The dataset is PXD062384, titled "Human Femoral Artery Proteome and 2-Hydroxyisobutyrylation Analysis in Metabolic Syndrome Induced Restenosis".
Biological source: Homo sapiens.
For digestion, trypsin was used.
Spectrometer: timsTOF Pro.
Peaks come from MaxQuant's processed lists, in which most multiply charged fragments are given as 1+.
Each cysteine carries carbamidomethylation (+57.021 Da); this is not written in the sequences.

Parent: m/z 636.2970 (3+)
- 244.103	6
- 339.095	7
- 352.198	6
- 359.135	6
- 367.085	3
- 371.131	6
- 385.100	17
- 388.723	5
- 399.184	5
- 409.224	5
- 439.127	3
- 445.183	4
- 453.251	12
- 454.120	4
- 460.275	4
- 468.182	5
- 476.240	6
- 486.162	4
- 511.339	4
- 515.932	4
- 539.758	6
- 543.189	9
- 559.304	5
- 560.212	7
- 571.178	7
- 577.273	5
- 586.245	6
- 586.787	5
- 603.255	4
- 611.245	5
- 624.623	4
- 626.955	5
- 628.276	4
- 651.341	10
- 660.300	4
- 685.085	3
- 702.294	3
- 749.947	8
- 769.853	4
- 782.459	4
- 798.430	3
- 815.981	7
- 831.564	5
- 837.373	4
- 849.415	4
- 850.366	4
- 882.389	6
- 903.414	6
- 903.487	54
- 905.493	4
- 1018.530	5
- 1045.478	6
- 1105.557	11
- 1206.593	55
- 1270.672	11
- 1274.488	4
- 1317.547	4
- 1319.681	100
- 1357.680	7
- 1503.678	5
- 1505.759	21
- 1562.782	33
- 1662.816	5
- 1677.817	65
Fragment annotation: {"903.487": "y7+", "1105.557": "y9+", "1206.593": "y10+", "1319.681": "y11+", "1505.759": "y12+", "1562.782": "y13+", "1677.817": "y14+", "837.373": "b14++", "651.341": "y11-H2O++", "385.100": "b4-NH3+", "571.178": "b5-NH3+", "359.135": "internal-DGW"}
Possible peptides:
#1 DNDGWLTSDPRKQCSK	firm
Mods: only the fixed ones
Molecular formula: C78H123N25O29S
Mass error: +2.7 ppm
Bond coverage: 8 of 15
From protein: Fibrinogen beta chain (FGB, P02675)
Species: Homo sapiens
Neutral mass: 1905.869 Da